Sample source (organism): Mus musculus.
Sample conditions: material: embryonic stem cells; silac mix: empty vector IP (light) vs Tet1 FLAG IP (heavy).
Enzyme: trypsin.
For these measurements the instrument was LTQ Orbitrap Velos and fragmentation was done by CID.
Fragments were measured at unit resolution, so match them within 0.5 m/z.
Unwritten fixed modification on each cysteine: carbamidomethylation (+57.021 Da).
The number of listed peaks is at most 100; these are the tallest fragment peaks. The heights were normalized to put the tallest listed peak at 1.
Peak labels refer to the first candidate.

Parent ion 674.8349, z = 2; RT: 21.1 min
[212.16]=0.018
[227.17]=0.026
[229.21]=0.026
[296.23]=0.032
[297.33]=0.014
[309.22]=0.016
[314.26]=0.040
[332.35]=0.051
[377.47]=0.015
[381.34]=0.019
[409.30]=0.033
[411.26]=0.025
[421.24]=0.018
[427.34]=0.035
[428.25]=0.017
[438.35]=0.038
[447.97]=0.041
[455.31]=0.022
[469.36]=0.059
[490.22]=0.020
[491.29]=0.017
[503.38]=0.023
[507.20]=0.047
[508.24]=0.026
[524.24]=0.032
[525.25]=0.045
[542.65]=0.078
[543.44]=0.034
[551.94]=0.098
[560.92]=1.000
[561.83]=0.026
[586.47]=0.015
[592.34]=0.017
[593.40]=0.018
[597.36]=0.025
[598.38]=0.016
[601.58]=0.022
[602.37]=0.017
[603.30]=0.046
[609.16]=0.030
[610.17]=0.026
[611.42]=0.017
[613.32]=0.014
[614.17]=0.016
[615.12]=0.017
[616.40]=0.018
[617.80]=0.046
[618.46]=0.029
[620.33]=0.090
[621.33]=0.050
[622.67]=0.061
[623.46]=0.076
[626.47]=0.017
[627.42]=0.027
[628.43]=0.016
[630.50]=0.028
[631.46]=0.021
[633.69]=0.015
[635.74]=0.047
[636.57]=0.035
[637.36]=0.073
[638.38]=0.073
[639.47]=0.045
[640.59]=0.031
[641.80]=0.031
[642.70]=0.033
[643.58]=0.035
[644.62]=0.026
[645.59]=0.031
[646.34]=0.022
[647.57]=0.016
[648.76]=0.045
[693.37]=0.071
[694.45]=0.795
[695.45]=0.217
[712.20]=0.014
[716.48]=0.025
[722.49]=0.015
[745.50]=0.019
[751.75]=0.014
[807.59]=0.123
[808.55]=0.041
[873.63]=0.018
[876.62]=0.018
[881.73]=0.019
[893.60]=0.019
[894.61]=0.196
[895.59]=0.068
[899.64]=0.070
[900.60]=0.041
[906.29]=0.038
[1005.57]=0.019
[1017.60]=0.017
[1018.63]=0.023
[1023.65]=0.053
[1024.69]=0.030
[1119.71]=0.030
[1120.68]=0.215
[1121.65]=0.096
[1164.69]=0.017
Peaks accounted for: 332.35 -> y2; 469.36 -> y3; 597.36 -> y4; 694.45 -> y5; 807.59 -> y6; 894.61 -> y7; 1023.65 -> y8; 1120.68 -> y9; 560.92 -> y9²⁺; 229.21 -> b2; 455.31 -> b4; 314.26 -> y2-H2O; 551.94 -> y9-H2O²⁺; 438.35 -> b4-NH3; 524.24 -> b5-H2O; 525.25 -> b5-NH3; 637.36 -> b6-H2O; 638.38 -> b6-NH3; 427.34 -> a4; 627.42 -> a6; 695.45 -> y5 13C; 808.55 -> y6 13C; 895.59 -> y7 13C; 1024.69 -> y8 13C; 1121.65 -> y9 13C
Leading candidate: NNPESLPQHFR(+10) 0.99
Elemental formula: C52[13C]6H87N15[15N]4O18
Error: -0.5 ppm
Intensity explained: 62%
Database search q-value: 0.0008